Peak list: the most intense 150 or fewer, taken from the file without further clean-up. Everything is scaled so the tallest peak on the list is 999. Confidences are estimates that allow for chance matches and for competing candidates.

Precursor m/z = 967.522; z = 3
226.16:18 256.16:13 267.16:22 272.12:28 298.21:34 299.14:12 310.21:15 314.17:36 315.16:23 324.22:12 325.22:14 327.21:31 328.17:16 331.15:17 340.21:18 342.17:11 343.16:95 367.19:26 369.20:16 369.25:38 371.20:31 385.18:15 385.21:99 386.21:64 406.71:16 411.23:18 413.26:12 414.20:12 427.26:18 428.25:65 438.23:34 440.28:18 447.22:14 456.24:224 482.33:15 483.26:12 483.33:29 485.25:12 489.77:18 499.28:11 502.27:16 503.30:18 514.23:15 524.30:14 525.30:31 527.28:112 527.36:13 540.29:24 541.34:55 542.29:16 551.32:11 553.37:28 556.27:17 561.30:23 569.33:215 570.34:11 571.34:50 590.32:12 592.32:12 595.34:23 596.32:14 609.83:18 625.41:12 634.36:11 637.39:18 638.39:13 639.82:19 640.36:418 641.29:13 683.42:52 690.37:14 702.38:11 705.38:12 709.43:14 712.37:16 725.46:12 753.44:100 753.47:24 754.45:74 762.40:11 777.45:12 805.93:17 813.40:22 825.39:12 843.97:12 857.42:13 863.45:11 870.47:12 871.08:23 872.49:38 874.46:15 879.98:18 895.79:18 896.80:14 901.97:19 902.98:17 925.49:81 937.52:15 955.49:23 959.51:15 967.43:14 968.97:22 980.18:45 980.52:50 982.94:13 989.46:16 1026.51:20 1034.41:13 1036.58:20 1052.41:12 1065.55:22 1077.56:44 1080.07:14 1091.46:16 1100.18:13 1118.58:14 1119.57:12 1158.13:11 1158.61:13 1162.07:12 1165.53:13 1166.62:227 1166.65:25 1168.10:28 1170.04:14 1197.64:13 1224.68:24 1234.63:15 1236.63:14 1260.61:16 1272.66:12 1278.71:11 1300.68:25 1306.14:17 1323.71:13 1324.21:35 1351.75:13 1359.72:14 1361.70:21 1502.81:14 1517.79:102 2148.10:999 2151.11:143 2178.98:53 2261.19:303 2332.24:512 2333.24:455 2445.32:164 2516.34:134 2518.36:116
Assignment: AIAEAIAIPTFRPYTANDLIGAEAGGAVK, probability 90%
Formula: C131H210N34O40; Monoisotopic mass: 2899.5444 Da; Intensity explained: 63%; Protein match: Glycerol-3-phosphate dehydrogenase [NAD(P)+] (gpsA, P58141); Position in protein: 162-190; Measured neutral mass: 2899.544 Da
Peak assignments: b3 = 256.16, internal IAI = 298.21, internal NDL = 343.16, b4-H2O = 367.19, internal AIAI = 369.25, y9-H2O++ = 371.20, b4 = 385.21, internal ANDL = 414.20, a5 = 428.25, b5-H2O = 438.23, b5 = 456.24, internal PTFR = 502.27, a6 = 541.34, y12-NH3++ = 542.29, b6-H2O = 551.32, b6 = 569.33, b7 = 640.36, y8 = 702.38, b8 = 753.44, b8 isotope = 754.45, internal PTFRPY = 762.40, b16++ = 843.97, y10 = 872.49, y18++ = 901.97, y21-H2O++ = 1065.55, y23++ = 1166.62, b13 = 1351.75, y21 = 2148.10, y22 = 2261.19, y23 = 2332.24, y23 isotope = 2333.24, y24 = 2445.32, y25 = 2516.34

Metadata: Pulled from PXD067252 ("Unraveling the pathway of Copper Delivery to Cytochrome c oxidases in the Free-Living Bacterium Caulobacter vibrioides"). The specimen is from Caulobacter vibrioides NA1000. The sample was digested using trypsin. Instrument of acquisition: timsTOF Pro.